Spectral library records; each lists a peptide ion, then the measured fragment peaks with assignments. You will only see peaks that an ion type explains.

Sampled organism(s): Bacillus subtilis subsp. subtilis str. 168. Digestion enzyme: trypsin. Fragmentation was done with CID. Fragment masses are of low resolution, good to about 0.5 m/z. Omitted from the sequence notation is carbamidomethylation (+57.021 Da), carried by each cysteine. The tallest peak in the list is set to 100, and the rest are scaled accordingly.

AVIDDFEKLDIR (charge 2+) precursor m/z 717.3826
(1264.75,3) <y10 13C>
(1263.76,6) <y10>
(1151.74,4) <y9 13C>
(1150.68,16) <y9>
(1147.66,38) <b10 13C>
(1146.66,100) <b10>
(1132.66,2) <y9-H2O>
(1128.70,2) <b10-H2O>
(1036.77,3) <y8 13C>
(1035.64,10) <y8>
(1031.66,6) <b9>
(921.69,3) <y7 13C>
(920.60,11) <y7>
(918.60,2) <b8>
(774.55,2) <y6 13C>
(773.59,7) <y6>
(755.49,5) <y6-H2O>
(645.52,3) <y5 13C>
(644.51,10) <y5>
(632.52,37) <y10++>
(575.95,9) <y9++>
(518.46,7) <y8++>
(516.40,8) <y4>
(460.88,2) <y7++>
(403.25,5) <y3>
(288.20,64) <y2>
Estimated confidence: confident, 99%

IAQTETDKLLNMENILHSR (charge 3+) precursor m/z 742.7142
(1113.70,22) <b10 or y9>
(1057.32,24) <y18++>
(1021.67,37) <y17++>
(999.57,22) <y8>
(957.80,100) <y16++>
(907.31,35) <y15++>
(869.63,12) <y7 13C>
(868.57,23) <y7>
(858.20,12) <b15++>
(842.70,39) <y14++>
(792.17,13) <y13++>
(722.45,18) <y6-NH3>
(705.27,60) <y18+++>
(681.74,46) <y17+++>
(625.46,13) <y5>
(513.41,11) <y4 13C>
(512.28,30) <y4>
(399.35,20) <y3>
Estimated confidence: fairly confident, 90%

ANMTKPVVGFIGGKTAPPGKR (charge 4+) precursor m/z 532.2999
(1045.57,5) <b10>
(898.60,6) <b9>
(791.18,26) <y16++>
(787.15,17) <b16++>
(742.47,8) <b7 or y15++>
(692.87,9) <y14++>
(648.03,100) <y19+++>
(643.62,49) <y13++>
(615.07,12) <y12++>
(604.13,23) <y18+++>
(570.83,11) <b11-H2O++ or y17+++>
(554.37,13) <y5>
(541.58,20) <y11++>
(523.11,56) <b10++>
(514.31,72) <b10-H2O++>
(484.95,81) <y10++>
(457.28,15) <y4>
(429.43,17) <y13+++>
(401.22,22) <b4-NH3>
(400.28,10) <b4-H2O>
(317.14,6) <b3>
(277.73,11) <y5++>
(186.09,9) <b2>
Estimated confidence: confident, 99%

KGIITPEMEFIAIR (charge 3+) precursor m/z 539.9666
(1147.76,7) <b10 13C>
(1146.70,11) <b10>
(1000.43,10) <b9 13C>
(999.57,39) <b9>
(870.52,20) <b8>
(749.56,8) <y6 13C>
(748.44,23) <y6>
(740.53,11) <b7 13C>
(739.52,39) <b7>
(722.63,23) <b13++>
(666.06,77) <b12++>
(630.58,100) <b11++>
(620.44,19) <y5 13C>
(619.43,85) <y5>
(604.01,11) <y10++>
(574.09,78) <b10++>
(564.96,8) <b10-H2O++>
(553.48,9) <y9++>
(513.36,22) <b5>
(500.37,73) <b9++>
(495.39,7) <b5-H2O>
(473.36,12) <y4 13C>
(472.36,87) <y4>
(440.41,19) <y7++>
(436.03,9) <b8++>
(412.32,23) <b4>
(360.28,13) <y3 13C>
(359.22,95) <y3>
(310.25,40) <y5++>
(288.20,28) <y2>
(175.12,9) <y1>
Estimated confidence: confident, 99%

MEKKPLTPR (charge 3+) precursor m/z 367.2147
(584.37,12) <y5 13C>
(583.39,33) <y5>
(517.32,7) <b4>
(484.98,70) <y8++>
(476.02,100) <y8-H2O++>
(420.45,76) <y7++>
(373.24,15) <y3>
(355.19,35) <b6-H2O++ or y3-H2O>
(292.32,26) <y5++>
(272.17,14) <y2>
(261.06,14) <b2>
(233.08,11) <a2>
(175.17,4) <y1>
Estimated confidence: confident, 99%